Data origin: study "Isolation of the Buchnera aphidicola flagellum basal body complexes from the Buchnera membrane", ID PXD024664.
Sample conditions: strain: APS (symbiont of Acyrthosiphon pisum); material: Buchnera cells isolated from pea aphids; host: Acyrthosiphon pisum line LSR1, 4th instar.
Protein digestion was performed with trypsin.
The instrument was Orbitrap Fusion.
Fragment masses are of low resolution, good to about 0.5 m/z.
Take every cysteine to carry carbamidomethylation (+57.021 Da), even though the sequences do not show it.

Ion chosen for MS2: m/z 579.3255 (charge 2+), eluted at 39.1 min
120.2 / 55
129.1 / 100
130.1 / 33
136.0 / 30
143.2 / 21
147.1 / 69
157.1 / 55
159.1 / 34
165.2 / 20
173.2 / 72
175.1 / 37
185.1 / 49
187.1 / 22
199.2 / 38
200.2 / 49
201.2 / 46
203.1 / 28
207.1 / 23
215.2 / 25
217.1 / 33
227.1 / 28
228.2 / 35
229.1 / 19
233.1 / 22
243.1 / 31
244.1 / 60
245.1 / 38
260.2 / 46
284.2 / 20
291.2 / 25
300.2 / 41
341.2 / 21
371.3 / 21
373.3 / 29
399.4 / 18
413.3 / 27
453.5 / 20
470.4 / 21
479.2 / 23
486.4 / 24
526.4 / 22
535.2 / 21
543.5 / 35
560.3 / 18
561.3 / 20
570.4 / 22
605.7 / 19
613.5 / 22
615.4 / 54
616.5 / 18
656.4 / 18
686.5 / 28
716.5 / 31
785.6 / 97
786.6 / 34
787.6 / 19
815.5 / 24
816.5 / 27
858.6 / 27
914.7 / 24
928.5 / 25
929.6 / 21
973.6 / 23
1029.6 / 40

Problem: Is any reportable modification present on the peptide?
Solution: None.

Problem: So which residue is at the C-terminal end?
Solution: Lysine [K].

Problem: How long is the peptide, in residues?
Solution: It contains 11 residues.

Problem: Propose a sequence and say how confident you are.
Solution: GADEGIELLIK
Posterior probability: 99%

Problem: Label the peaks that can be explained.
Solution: 129.1: b2 | 147.1: y1 | 244.1: b3 | 260.2: y2 | 373.3: y3 | 486.4: y4 | 570.4: precursor-H2O²⁺ | 615.4: y5 | 616.5: y5 M+1 | 785.6: y7 | 786.6: y7 M+1 | 914.7: y8 | 1029.6: y9